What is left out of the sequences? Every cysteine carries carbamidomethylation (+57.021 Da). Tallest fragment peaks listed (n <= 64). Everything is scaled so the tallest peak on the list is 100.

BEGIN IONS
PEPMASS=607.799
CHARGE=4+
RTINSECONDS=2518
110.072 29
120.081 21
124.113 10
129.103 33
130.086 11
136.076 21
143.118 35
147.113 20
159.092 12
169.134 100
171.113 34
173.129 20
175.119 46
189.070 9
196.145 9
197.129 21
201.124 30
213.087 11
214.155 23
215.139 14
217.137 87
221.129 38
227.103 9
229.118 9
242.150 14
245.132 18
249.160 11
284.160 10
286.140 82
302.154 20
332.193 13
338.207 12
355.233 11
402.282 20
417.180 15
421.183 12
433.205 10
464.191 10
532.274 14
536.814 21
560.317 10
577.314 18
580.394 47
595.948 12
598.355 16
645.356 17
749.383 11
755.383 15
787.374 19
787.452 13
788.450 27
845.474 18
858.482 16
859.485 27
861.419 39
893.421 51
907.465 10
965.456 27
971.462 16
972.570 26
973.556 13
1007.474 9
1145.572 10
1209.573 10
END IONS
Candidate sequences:
1. IMGLDLPDGGHLTHGYM[Oxidation]SDVKR (prob. 0.90)
Modified residues: oxidation on M17; Formula: C104H166N30O33S2; Intensity explained: 38%; Bond coverage: 9 of 21; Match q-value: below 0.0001; Observed mass: 2427.167 Da; Residues whose order the peaks leave open: I1-M2, D5-L6, P7-D8, G9-L12, T13-H14, G15-D19, V20-K21
Peak identities: 110.072 -> imm(H), 136.076 -> imm(Y), 175.119 -> y1, 217.137 -> a2, 245.132 -> b2, 286.140 -> internal-GLD, 302.154 -> b3, 402.282 -> y3, 417.180 -> internal-MGLD, 464.191 -> internal-PDGGH, 595.948 -> y16^3, 755.383 -> y14-CH4SO^2, 787.374 -> y14^2, 861.419 -> y16-CH4SO^2, 893.421 -> y16^2, 907.465 -> y8-CH4SO, 971.462 -> y8, 1007.474 -> y18^2, 1145.572 -> y10-CH4SO, 1209.573 -> y10

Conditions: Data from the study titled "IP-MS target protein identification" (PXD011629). Cleaved with trypsin. Peptides were fragmented with HCD.